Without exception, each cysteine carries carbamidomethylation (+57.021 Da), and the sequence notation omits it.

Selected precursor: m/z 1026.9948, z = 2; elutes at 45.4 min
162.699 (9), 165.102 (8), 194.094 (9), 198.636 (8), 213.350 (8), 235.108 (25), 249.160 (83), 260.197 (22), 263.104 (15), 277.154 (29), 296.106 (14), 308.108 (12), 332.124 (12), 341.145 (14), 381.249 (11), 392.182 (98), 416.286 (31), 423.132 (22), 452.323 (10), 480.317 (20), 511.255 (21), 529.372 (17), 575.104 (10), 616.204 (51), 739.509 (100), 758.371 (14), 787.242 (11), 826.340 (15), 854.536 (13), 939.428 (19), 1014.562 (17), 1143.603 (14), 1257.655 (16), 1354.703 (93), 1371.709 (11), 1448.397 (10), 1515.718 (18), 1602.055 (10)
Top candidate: YIDFCPNECDPLLGVIK (99%)
Elemental formula: C92H141N21O28S2
Theoretical neutral mass: 2051.9696 Da
Precursor error: +2.6 ppm
Explained intensity: 77%
Cleavages seen: 11 of 16
Species: Flavobacterium johnsoniae
Annotation: [(235.108, "int(DF-CO)"), (249.160, "a2"), (260.197, "y2"), (263.104, "int(DF)"), (277.154, "b2"), (308.108, "int(FC)"), (341.145, "int(PNE)"), (381.249, "int(PLLG)"), (392.182, "b3"), (416.286, "y4"), (423.132, "int(DFC)"), (480.317, "int(PLLGV)"), (529.372, "y5"), (616.204, "int(PNECD)"), (739.509, "y7"), (854.536, "y8"), (1014.562, "y9"), (1143.603, "y10"), (1257.655, "y11"), (1354.703, "y12")]

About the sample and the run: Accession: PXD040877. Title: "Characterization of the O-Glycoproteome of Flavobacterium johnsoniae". In terms of species, the sample is from Flavobacterium johnsoniae UW101. Sample details: strain: UW101; extract: SDS-PAGE gel bands, trypsin digest. Proteins were cut into peptides with trypsin. Source instrument: Orbitrap Fusion Lumos.